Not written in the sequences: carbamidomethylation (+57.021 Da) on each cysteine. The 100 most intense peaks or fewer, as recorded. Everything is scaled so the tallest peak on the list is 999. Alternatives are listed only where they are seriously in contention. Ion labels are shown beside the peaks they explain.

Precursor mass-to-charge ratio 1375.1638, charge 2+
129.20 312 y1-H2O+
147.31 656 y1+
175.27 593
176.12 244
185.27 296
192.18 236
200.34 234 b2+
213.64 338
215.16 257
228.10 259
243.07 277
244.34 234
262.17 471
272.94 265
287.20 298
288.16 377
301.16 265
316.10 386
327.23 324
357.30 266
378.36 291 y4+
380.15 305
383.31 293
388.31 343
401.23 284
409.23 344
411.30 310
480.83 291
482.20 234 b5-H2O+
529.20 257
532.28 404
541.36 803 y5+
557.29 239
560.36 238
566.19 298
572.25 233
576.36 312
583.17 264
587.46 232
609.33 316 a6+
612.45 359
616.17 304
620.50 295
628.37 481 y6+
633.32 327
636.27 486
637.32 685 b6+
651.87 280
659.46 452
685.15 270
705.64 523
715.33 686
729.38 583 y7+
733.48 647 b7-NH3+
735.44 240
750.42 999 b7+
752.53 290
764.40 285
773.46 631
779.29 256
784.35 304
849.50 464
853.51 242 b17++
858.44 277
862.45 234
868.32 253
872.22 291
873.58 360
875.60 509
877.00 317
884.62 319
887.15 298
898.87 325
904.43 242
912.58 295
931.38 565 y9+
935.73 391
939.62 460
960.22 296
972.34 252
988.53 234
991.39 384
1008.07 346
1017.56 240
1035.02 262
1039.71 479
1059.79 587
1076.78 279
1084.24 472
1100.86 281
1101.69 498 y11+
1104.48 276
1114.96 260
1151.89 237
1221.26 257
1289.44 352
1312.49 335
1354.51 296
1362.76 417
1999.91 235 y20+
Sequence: QAQDGHLPTLNLTASTGISDTSYSGSK
Confidence: probable, 90%
Competing matches: none close
Elemental formula: C115H185N33O45; Monoisotopic mass: 2748.3202 Da; Precursor neutral mass: 2748.313 Da

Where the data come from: The protease here was trypsin. These spectra were measured on Orbitrap Fusion Lumos. Fragment m/z values are accurate only to about 0.5.